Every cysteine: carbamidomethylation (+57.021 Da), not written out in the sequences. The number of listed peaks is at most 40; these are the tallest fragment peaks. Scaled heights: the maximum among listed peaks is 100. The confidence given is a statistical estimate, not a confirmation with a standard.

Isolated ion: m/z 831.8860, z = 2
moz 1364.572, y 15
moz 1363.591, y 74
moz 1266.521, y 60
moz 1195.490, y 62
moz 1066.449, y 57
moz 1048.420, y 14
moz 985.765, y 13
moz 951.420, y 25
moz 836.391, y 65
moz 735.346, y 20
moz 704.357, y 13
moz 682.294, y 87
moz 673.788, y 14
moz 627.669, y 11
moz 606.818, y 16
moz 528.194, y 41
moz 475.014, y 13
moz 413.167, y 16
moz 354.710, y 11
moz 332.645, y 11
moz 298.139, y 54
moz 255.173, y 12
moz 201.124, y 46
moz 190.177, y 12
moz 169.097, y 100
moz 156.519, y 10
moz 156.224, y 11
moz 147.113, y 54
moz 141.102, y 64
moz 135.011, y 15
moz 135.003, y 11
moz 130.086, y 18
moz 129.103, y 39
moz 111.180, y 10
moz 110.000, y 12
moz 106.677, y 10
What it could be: {"LSVPAEDDTCNSQVK": "99%"}
Mods: only the fixed ones
Elemental formula: C67H111N19O28S
Calculated monoisotopic mass: 1661.7567 Da
Source protein: LIM domain and actin-binding protein 1 (Lima1, Q9ERG0)
Residues: 333-347
Residues the ladder does not order: L1-S2, C10-V14
Fragment ions: y1-H2O 129.103, y1-NH3 130.086, int(PA-CO) 141.102, y1 147.113, int(PA) 169.097, b2 201.124, int(PAE) 298.139, int(PAED) 413.167, int(PAEDD) 528.194, y12-NH3^2+ 673.788, y12^2+ 682.294, y6 735.346, y7 836.391, y8 951.420, y9 1066.449, y10 1195.490, y11 1266.521, y12 1363.591

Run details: The specimen is from Mus musculus. The study measures protein turnover and expression of intestinal epithelial cell proteins in mice by in vivo stable isotope labelling over time. Five intestinal segments are compared, and germ-free mice are compared with conventionally raised mice. The sample: fraction: SAX fraction pH 11. For digestion, trypsin was used. Fragmentation | HCD.